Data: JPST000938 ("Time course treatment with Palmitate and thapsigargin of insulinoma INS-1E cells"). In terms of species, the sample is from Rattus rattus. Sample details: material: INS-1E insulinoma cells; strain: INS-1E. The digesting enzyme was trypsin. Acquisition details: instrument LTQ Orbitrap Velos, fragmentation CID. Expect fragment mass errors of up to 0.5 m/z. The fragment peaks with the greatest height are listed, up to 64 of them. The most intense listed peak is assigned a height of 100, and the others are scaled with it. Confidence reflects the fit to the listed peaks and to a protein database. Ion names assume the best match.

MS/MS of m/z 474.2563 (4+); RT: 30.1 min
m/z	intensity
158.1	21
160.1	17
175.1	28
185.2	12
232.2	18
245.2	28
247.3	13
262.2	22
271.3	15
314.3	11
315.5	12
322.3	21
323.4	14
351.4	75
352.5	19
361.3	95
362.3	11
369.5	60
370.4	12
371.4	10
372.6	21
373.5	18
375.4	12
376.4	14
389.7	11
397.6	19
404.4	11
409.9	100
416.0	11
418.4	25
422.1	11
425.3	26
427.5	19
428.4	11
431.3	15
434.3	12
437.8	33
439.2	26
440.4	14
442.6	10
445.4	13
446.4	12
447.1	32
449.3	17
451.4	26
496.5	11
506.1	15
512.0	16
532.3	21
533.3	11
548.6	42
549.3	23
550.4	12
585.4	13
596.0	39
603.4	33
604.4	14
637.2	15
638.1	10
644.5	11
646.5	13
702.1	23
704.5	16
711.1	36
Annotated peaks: 409.9 -> b(4)++, 361.3 -> y(3), 596.0 -> b(7)++, 711.1 -> b(9)++, 603.4 -> y(5), 175.1 -> y(1), 262.2 -> y(2), 704.5 -> y(6), 604.4 -> y(5) isotope, 646.5 -> b(8)++, 434.3 -> b(1), 362.3 -> y(3) isotope
Possible identities:
1) [iTRAQ8plex]-ERLDQPM[Oxidation]TEIVSR | 99%
Mods: an iTRAQ 8-plex tag on the N-terminus and oxidation on M7 | Molecular formula: C72[13C]7H136N23[15N]O27S | Calculated monoisotopic mass: 1892.9933 Da | Backbone bonds with an ion: 8 of 12 | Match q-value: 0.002 | Measured neutral mass: 1892.996 Da | Order not shown by the fragments: R2-D4, Q5-M7